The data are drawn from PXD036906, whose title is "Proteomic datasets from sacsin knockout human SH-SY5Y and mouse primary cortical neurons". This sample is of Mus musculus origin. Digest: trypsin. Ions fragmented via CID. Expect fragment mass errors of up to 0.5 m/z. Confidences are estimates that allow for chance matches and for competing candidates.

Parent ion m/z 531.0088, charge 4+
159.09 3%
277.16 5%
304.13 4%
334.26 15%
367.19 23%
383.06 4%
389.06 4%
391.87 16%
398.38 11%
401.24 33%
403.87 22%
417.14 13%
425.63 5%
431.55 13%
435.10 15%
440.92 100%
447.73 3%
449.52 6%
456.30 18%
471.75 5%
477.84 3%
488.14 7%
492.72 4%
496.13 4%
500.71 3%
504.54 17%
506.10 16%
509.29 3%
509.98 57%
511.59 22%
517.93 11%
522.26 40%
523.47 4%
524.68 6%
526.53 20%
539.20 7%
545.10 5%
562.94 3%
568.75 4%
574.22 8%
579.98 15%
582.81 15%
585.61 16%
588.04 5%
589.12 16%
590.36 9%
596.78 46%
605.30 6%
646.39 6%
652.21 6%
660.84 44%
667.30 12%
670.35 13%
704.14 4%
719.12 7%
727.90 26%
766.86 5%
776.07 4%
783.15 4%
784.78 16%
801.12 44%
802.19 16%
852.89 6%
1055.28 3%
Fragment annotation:
  304.13 y2
  417.14 y3
  488.14 y4
  589.12 y5
  704.14 y6
  801.12 y7
  401.24 y7++
  670.35 y11++
  727.90 y12++
  784.78 y13++
  585.61 y14+++
  367.19 b1
  277.16 b2++
  667.30 b3
  334.26 b3++
  471.75 b5++
  1055.28 b6
  596.78 b7++
  398.38 b7+++
  660.84 b8++
  440.92 b8+++
  766.86 b10++
  511.59 b10+++
  852.89 b12++
  456.30 y8-H2O++
  526.53 p-H2O++++
  159.09 immonium W
  802.19 y7 13C
Plausible peptides:
- [TMT6plex]-HWNDC[Carbamidomethyl]LHQPDTALER (firm, 99%)
Modifications: a TMT 6/10/11-plex tag on the N-terminus and carbamidomethylation on C5; Molecular formula: C88[13C]4H138N27[15N]O28S; Bonds covered: 13 of 14